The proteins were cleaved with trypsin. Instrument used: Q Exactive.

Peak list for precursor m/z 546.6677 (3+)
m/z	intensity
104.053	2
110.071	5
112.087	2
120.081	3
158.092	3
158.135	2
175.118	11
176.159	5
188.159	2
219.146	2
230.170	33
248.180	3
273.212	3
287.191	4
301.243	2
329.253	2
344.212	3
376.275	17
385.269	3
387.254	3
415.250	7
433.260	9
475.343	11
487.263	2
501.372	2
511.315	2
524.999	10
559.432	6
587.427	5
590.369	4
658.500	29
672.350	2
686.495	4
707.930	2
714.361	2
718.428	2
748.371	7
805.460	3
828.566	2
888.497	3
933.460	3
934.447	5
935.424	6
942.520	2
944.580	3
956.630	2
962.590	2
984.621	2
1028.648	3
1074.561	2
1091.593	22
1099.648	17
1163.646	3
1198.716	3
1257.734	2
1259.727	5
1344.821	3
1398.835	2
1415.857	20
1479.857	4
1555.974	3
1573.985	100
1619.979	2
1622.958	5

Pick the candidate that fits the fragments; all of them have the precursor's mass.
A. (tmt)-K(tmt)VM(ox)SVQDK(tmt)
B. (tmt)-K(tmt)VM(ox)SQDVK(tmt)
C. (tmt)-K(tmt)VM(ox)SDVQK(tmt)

Chosen: B ((tmt)-K(tmt)VM(ox)SQDVK(tmt)).

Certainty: firm
Fragment assignments:
376.275	y1 +K(tmt)
475.343	y2 +V
590.369	y3 +D
718.428	y4 +Q
805.460	y5 +S
587.427	b1 +(tmt)-K(tmt)
686.495	b2 +V
1163.646	b6
888.497	y6-CH4SO
984.621	b5-CH4SO
1099.648	b6-CH4SO
1198.716	b7-CH4SO
559.432	a1
658.500	a2
104.053	imm(M)
230.170	whole tag